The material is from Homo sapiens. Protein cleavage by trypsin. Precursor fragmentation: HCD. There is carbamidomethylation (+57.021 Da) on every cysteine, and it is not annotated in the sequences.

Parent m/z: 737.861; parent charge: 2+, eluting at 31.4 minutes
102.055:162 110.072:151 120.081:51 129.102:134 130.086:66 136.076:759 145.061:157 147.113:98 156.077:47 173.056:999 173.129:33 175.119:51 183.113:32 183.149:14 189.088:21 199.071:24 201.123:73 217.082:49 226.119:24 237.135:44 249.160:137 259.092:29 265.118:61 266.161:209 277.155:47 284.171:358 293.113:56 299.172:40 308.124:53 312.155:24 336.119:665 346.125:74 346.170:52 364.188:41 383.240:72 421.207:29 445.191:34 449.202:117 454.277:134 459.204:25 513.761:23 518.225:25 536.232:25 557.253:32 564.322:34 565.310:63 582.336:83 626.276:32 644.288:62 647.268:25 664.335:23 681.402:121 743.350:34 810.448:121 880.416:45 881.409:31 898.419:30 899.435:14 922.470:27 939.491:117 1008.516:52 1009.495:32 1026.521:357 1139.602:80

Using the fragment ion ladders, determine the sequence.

The 2+ precursor ion, m/z 737.861, has neutral mass 1473.707 Da.

Reading from the C-terminal end, the y series starts at water plus a proton (19.018):
y1 147.113: +128.095 = K
y2 284.171: +137.058 = H
y3 383.240: +99.069 = V
y4 454.277: +71.037 = A
y5 582.336: +128.059 = Q
y6 681.402: +99.066 = V
y7 810.448: +129.046 = E
y8 939.491: +129.043 = E
y9 1026.521: +87.030 = S
y10 1139.602: +113.081 = L/I
From the last y ion to the whole peptide (MH+): 335.11 = a gap of unknown composition

Reading the b ions from the N-terminus, with a proton (1.007) as the start:
b ion 173.056: +172.049 = possibly D + G (order not shown)
b ion 336.119: +163.063 = Y
b ion 449.202: +113.083 = L/I
b ion 536.232: +87.030 = S

The steps fix {172.049}YLSEEVQAVHK, where a mass stands for residues that they leave open. L = Leu or Ile.

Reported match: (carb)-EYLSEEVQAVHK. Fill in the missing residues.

172.049 Da is (carb)-E, whose residues add up to 172.048.
Calculated mass 1473.710 Da; observed 1473.707 Da.

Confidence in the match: firm, 99%
Assigned peaks: 147.113 y1 +K; 284.171 y2 +H; 383.240 y3 +V; 454.277 y4 +A; 582.336 y5 +Q; 681.402 y6 +V; 810.448 y7 +E; 939.491 y8 +E; 1026.521 y9 +S; 513.761 y9²⁺; 1139.602 y10 +L; 173.056 b1 +(carb)-E; 336.119 b2 +Y; 449.202 b3 +L; 536.232 b4 +S; 129.102 y1-H2O; 130.086 y1-NH3; 266.161 y2-H2O; 565.310 y5-NH3; 922.470 y8-NH3; 1008.516 y9-H2O; 1009.495 y9-NH3; 518.225 b4-H2O; 647.268 b5-H2O; 145.061 a1; 308.124 a2; 421.207 a3; 173.129 int LS-CO; 183.113 int LS-H2O; 189.088 int SE-CO; 199.071 int SE-H2O; 201.123 int LS; 217.082 int SE; 237.135 int VH; 249.160 int YL-CO; 259.092 int EE; 277.155 int YL; 299.172 int VQA; 346.125 int SEE; 364.188 int YLS; 445.191 int SEEV; 102.055 immonium E; 110.072 immonium H; 136.076 immonium Y